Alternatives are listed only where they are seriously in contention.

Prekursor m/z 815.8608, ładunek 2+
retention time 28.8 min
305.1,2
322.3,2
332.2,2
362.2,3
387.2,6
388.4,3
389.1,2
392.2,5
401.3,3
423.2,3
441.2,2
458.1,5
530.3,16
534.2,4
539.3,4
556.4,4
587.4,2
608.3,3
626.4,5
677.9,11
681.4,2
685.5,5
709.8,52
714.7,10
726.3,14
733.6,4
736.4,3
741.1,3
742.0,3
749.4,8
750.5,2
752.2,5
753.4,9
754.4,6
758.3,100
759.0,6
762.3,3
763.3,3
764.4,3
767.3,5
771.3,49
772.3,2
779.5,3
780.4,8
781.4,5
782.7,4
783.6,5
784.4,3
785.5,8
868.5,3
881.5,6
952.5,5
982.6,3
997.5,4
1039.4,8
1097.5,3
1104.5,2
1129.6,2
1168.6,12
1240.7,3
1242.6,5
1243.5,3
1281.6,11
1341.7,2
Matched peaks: 387.2 -> y3, 534.2 -> y4, 681.4 -> y5, 881.5 -> y7, 441.2 -> y7++, 952.5 -> y8, 1039.4 -> y9, 1168.6 -> y10, 1281.6 -> y11, 709.8 -> y12++, 758.3 -> y13++, 1097.5 -> b10, 1341.7 -> b12, 749.4 -> y13-H2O++, 332.2 -> b3-H2O, 322.3 -> a3
Best hit: DPHLESAEAFM[Oxidation]PDR (0.99)
Formula: C69H103N19O25S
Mass error: -1.4 ppm
Share of listed intensity explained: 46%
Bond coverage: 11 of 13
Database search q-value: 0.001
From protein: Alpha-2-macroglobulin (MXAN_2417, Q1D9N6)
Observed mass: 1629.707 Da

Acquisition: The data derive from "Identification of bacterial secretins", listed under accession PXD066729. Conditions of this sample: organism: Myxococcus xanthus; strain: DK1622; material: cell envelope. The enzyme used for digestion was trypsin. These are CID spectra acquired on LTQ Orbitrap Elite. Fragments were measured at unit resolution, so match them within 0.5 m/z.